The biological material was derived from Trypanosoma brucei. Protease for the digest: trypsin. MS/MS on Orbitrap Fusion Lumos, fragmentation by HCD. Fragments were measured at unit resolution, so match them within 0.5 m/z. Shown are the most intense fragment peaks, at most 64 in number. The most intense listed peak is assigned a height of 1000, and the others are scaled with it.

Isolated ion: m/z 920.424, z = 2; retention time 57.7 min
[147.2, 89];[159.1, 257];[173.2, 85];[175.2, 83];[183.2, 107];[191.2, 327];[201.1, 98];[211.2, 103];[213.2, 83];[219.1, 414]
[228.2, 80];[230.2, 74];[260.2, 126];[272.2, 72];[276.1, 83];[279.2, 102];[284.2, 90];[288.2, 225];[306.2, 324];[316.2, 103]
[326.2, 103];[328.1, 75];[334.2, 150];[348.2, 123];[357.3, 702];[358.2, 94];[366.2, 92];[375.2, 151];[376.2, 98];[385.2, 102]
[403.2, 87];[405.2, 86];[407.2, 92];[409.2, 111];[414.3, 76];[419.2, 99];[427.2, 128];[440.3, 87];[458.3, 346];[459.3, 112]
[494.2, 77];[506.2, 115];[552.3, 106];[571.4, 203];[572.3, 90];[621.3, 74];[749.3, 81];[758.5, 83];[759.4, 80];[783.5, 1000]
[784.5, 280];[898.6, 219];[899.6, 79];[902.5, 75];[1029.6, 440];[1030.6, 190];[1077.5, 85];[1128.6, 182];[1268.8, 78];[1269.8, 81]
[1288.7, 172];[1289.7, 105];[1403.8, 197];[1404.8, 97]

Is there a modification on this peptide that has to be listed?
Yes, the peptide has carbamidomethylation on C6.

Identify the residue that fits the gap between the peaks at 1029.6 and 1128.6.
Subtraction gives 99.0, which matches the residue mass of valine (V) (99.1).

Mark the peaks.
147.2 -> y1, 191.2 -> a2, 201.1 -> b2-H2O, 219.1 -> b2, 260.2 -> y2, 288.2 -> b3-H2O, 306.2 -> b3, 357.3 -> y3, 358.2 -> y3+i, 409.2 -> a4, 419.2 -> b4-H2O, 440.3 -> y4-H2O, 458.3 -> y4, 459.3 -> y4+i, 552.3 -> b5, 571.4 -> y5, 572.3 -> y5+i, 783.5 -> y7, 784.5 -> y7+i, 898.6 -> y8, 899.6 -> y8+i, 1029.6 -> y9, 1030.6 -> y9+i, 1128.6 -> y10, 1288.7 -> y11, 1289.7 -> y11+i, 1403.8 -> y12, 1404.8 -> y12+i

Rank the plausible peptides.
FASMDC[Carbamidomethyl]VMDPDITPIK
Est. probability: 99%